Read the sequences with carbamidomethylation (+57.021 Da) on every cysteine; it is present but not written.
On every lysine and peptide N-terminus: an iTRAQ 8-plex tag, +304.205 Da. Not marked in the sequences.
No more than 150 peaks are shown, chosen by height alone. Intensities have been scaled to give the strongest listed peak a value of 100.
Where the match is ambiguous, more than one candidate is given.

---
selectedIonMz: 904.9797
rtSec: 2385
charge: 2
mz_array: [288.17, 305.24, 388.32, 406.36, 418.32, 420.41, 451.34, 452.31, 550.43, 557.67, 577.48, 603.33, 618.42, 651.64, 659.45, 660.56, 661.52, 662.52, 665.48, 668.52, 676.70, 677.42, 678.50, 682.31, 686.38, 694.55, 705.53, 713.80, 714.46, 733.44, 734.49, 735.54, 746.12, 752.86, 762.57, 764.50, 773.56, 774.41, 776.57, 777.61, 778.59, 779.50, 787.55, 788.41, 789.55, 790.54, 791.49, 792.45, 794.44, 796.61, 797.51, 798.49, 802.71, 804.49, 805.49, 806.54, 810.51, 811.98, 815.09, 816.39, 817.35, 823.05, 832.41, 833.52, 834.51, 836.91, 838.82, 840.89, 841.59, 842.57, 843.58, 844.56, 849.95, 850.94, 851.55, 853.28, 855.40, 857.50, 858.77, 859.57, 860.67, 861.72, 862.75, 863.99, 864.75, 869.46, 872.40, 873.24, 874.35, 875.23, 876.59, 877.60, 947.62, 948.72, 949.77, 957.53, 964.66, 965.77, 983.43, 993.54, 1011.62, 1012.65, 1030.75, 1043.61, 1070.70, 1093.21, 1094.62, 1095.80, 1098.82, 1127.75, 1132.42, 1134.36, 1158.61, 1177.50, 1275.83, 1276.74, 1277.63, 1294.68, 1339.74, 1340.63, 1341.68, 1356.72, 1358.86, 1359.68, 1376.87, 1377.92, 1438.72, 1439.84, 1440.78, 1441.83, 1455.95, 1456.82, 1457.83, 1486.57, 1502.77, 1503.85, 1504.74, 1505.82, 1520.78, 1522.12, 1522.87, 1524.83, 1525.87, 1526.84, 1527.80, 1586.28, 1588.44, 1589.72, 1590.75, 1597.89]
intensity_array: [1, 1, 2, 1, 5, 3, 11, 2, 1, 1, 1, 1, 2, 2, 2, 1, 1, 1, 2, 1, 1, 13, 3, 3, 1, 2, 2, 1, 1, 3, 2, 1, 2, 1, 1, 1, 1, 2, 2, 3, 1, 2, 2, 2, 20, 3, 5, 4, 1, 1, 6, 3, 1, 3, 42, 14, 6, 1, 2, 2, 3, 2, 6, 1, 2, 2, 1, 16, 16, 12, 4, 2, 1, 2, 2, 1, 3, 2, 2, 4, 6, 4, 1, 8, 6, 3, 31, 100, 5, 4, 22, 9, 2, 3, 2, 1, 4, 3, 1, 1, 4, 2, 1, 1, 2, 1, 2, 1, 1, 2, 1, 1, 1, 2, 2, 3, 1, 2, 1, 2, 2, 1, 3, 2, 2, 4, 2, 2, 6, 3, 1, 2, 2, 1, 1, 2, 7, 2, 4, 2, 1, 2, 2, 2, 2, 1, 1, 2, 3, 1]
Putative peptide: TM(+15.99)EDTLM(+15.99)TVK (90%)
PTMs: oxidation on M2 and oxidation on M7; Elemental formula: C62[13C]14H133N17[15N]2O26S2; Matched intensity: 5%; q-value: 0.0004; Measured neutral mass: 1807.945 Da; Order taken from the database: T1-E3, T5-L6, M7-V9
Ion assignments: 451.34 y_1+ | 797.51 b_4+ | 1011.62 b_6+ | 682.31 b_3+ | 452.31 y_1+ 13C | 779.50 b_4-H2O+

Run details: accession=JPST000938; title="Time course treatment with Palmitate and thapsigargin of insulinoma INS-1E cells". The biological source of the sample is Rattus rattus. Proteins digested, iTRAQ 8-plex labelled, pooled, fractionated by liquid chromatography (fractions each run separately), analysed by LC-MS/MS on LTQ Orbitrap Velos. Recorded for this sample: material: INS-1E insulinoma cells; strain: INS-1E. Enzymatic digestion was performed using trypsin. Tandem mass spectra were obtained on LTQ Orbitrap Velos by means of CID fragmentation. Fragments were measured at unit resolution, so match them within 0.5 m/z.